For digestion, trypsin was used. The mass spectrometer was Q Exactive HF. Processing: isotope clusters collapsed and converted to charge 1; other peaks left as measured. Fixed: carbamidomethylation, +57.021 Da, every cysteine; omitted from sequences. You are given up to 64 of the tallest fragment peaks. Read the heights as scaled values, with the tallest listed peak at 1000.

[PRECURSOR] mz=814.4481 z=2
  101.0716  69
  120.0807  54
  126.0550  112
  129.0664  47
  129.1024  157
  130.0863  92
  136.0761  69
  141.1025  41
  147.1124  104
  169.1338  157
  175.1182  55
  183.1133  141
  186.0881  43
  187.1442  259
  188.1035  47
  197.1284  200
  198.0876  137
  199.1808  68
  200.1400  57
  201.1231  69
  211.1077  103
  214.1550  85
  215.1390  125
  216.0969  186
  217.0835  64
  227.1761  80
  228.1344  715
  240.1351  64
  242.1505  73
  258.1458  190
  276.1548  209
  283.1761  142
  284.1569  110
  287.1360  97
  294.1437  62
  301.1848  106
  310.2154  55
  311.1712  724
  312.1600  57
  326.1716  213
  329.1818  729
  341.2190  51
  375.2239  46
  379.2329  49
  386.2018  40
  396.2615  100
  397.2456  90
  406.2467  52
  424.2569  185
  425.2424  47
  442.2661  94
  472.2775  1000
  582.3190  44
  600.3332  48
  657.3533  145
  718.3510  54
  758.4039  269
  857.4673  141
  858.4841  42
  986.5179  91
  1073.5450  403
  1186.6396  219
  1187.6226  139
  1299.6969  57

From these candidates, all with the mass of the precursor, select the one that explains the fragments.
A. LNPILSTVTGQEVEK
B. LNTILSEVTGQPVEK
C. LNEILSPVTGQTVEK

Best fit: B
b and y ions that find a matching peak: 4 for A, 15 for B and 4 for C.

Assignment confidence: very high
Assigned peaks: 101.0716 (immonium Q), 129.1024 (y1-H2O), 130.0863 (y1-NH3), 147.1124 (y1), 169.1338 (int PV-CO), 183.1133 (int LS-H2O), 186.0881 (int GQ), 187.1442 (int TI-CO), 188.1035 (int NT-CO), 197.1284 (int PV), 198.0876 (int NT-H2O), 199.1808 (int IL-CO), 200.1400 (a2), 201.1231 (int LS), 211.1077 (b2-NH3), 215.1390 (int TI), 216.0969 (int NT), 217.0835 (int SE), 227.1761 (int IL), 228.1344 (b2), 258.1458 (y2-H2O), 276.1548 (y2), 287.1360 (int TGQ), 301.1848 (a3), 311.1712 (b3-H2O), 312.1600 (b3-NH3), 326.1716 (int PVE), 329.1818 (b3), 375.2239 (y3), 386.2018 (int VTGQ), 424.2569 (b4-H2O), 425.2424 (b4-NH3), 442.2661 (b4), 472.2775 (y4), 582.3190 (y5-H2O), 600.3332 (y5), 657.3533 (y6), 758.4039 (y7), 857.4673 (y8), 986.5179 (y9), 1073.5450 (y10), 1186.6396 (y11), 1299.6969 (y12)